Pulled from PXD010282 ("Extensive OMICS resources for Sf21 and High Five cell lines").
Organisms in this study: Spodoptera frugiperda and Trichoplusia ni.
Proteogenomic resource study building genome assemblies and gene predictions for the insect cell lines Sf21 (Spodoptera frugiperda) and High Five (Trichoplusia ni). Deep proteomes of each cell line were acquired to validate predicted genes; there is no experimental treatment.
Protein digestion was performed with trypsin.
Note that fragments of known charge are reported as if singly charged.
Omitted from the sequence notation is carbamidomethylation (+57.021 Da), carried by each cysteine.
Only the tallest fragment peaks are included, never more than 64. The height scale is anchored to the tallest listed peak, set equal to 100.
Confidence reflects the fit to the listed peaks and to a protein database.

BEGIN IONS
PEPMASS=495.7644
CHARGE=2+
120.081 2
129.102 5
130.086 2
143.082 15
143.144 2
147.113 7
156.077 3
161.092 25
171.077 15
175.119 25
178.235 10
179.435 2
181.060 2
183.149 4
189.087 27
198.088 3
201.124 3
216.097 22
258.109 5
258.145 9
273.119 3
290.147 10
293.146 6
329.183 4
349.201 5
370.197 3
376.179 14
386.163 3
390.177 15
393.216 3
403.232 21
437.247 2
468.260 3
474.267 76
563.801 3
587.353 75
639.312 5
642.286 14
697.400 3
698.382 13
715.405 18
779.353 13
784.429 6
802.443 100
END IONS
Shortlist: {"STSQLAIDR": "firm"}
Elemental formula: C40H71N13O16
Monoisotopic mass: 989.5142 Da
Error: +0.1 ppm
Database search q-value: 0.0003
From protein: Rab11 family-interacting protein 2-like (LOC113496612, A0A7E5VTP8)
Position in protein: 332-340
Stretches of unproven order: S1-T2
Assignments:
a2: 161.092
b2-H2O: 171.077
y1: 175.119
b2: 189.087
int SQ-H2O: 198.088
int SQ: 216.097
b3-H2O: 258.109
y2-NH3: 273.119
y2: 290.147
int SQL: 329.183
y6-H2O(2+): 349.201
b4-H2O: 386.163
y7-NH3(2+): 393.216
y3: 403.232
y4: 474.267
y5: 587.353
y6-H2O: 697.400
y6-NH3: 698.382
y6: 715.405
y7-H2O: 784.429
y7: 802.443